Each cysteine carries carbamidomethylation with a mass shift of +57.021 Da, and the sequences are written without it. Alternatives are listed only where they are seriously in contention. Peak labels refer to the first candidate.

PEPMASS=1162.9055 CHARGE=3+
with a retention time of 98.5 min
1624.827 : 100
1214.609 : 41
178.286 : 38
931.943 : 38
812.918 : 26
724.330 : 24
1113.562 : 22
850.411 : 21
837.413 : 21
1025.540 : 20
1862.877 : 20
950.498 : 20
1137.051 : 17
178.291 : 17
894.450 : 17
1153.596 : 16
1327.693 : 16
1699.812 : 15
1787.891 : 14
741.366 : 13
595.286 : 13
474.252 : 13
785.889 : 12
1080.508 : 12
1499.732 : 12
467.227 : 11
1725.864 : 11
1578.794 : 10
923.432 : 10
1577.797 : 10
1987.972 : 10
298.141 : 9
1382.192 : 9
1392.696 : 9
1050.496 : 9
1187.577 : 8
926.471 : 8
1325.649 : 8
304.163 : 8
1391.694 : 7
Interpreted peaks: none made
First choice: none found

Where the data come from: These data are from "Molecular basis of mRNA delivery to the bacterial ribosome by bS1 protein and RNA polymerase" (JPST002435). Sample species: Escherichia coli. Sample details: fraction: peptide SEC fraction 7. Proteins were proteolysed with trypsin. Setup: Orbitrap Fusion Lumos, HCD.